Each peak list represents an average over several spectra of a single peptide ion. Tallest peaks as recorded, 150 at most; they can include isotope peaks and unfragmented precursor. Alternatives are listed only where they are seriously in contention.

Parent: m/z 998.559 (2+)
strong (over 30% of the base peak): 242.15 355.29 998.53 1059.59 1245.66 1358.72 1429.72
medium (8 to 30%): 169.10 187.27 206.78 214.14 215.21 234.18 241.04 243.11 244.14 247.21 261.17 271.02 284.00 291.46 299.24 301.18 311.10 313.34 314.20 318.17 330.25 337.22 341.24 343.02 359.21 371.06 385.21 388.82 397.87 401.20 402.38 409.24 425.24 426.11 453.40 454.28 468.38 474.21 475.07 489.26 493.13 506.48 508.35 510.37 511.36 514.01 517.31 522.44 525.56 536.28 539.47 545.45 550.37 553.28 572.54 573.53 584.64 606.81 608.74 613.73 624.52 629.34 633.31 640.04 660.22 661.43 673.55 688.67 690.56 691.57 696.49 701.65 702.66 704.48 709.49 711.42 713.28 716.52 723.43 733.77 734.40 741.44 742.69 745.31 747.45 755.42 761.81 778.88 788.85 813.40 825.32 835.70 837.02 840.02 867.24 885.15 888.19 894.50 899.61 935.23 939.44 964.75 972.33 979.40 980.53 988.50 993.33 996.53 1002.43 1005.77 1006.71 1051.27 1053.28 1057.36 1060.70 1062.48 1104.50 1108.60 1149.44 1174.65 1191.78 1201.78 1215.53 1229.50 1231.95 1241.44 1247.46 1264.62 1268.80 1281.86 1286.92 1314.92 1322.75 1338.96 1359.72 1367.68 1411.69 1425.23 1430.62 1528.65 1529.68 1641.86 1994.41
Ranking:
1. LQLIVAIADPTAWIAEGSK [probable, 90%]
Mods: none; Formula: C92H150N22O27; Monoisotopic mass: 1995.1041 Da; Explained intensity: 23%; Bond coverage: 9 of 18; Source protein: Exoribonuclease 2 (rnb, P30850); Location: 222-240; Species: Escherichia coli; Residues whose order the peaks leave open: L1-Q2, P10-G17, S18-K19
Assigned peaks: 1245.66 [y12]; 1059.59 [y10]; 242.15 [b2]; 1429.72 [y14]; 355.29 [b3]; 1358.72 [y13]; 1174.65 [y11]; 214.14 [a2]; 1359.72 [y13 13C]; 468.38 [b4]; 539.47 [a5]; 1430.62 [y14 13C]; 1641.86 [y16]; 474.21 [y5-NH3]; 550.37 [b5-NH3]; 337.22 [b3-H2O]; 1060.70 [y10 13C]; 234.18 [y2]

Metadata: Origin (species): Escherichia coli. Precursor fragmentation: HCD. MS2 resolution: low (0.5 m/z tolerance).